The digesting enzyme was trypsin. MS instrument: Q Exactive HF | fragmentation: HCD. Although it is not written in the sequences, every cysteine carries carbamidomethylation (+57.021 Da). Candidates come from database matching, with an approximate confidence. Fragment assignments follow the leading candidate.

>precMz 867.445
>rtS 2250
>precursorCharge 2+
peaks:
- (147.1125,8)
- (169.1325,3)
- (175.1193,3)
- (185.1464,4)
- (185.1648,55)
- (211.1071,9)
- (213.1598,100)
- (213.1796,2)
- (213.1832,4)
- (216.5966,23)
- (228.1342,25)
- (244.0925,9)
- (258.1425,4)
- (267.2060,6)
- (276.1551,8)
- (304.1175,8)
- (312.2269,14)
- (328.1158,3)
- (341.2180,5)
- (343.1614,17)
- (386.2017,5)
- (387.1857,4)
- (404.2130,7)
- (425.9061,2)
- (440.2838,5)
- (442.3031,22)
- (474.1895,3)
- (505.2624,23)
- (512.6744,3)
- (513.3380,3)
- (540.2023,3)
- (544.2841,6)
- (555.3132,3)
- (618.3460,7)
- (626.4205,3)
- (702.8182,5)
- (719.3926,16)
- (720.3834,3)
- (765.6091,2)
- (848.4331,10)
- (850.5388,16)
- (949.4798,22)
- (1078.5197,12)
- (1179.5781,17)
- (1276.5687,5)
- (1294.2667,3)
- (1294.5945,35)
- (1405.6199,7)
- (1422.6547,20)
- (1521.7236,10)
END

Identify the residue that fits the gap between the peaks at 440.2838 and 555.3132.
gap=115.0294; residue=aspartate (D); residue mass=115.0269

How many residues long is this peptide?
15 amino acid residues.

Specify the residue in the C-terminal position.
Residue: lysine (K).

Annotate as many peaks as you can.
213.1598 -> b2 | 185.1648 -> a2 | 1294.5945 -> y11 | 228.1342 -> internal-VQ | 505.2624 -> y4 | 949.4798 -> y8 | 1422.6547 -> y12 | 1179.5781 -> y10 | 343.1614 -> internal-VQD | 719.3926 -> y6 | 312.2269 -> b3 | 1078.5197 -> y9 | 848.4331 -> y7 | 1521.7236 -> y13 | 244.0925 -> internal-QD | 147.1125 -> y1 | 276.1551 -> y2 | 618.3460 -> y5 | 404.2130 -> y3 | 1405.6199 -> y12-NH3 | 341.2180 -> internal-LVQ | 440.2838 -> b4 | 386.2017 -> y3-H2O | 387.1857 -> y3-NH3 | 258.1425 -> y2-H2O | 555.3132 -> b5

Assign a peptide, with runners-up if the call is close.
VLVQDTETETLTQEK
Reliability: 0.99

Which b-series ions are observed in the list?
b2, b3, b4 and b5.

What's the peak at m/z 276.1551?
mz=276.1551; ion=y2; description=the last 2 residues (EK), charge 1+

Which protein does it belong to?
A-kinase anchoring protein 12 (AKAP12, A0A3Q1MSB2), residues 1063 to 1077.